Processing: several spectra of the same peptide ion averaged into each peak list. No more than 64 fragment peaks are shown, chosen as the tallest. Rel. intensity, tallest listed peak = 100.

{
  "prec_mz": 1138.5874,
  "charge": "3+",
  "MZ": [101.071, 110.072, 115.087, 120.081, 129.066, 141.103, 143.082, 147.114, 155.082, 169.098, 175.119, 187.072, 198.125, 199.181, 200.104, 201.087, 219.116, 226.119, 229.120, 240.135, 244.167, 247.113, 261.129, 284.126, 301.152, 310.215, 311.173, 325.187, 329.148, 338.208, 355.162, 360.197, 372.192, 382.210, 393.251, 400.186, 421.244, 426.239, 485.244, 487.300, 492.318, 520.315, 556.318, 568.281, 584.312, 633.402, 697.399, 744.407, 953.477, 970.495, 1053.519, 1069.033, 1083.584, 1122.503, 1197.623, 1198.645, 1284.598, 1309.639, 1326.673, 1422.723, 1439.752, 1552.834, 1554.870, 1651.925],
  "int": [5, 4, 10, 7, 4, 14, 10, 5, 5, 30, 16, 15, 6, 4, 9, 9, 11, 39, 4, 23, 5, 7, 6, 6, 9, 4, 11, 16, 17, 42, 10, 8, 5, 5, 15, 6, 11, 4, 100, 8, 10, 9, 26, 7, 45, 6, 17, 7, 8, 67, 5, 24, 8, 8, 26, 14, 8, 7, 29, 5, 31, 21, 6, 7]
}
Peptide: MM[+15.9949]DVIQEIERQLLM[+15.9949]VLLENIPEQESRPK (confidence 0.35); M[+15.9949]MDVIQEIERQLLM[+15.9949]VLLENIPEQESRPK (confidence 0.25); M[+15.9949]M[+15.9949]DVIQEIERQLLMVLLENIPEQESRPK (confidence 0.25)
Too few site-determining ions to place the modification firmly.
From protein: Protein phosphatase CheZ (cheZ, P0A9H9) | Protein positions: 152-179 | Protein's organism: Escherichia coli
Ion assignments under the best match: 101.071 immonium Q, 147.114 y1, 244.167 y2, 325.187 NIP internal, 355.162 PEQ internal, 360.197 LM[+15.9949]V internal, 487.300 y4, 744.407 y6, 953.477 y8-NH3, 970.495 y8, 1083.584 y9, 1197.623 y10, 1198.645 y10 M+1, 1309.639 y11-NH3, 1326.673 y11, 1422.723 y12-NH3, 1439.752 y12, 1552.834 y13, 1651.925 y14

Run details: Sample source (organism): Escherichia coli. The method of fragmentation was HCD.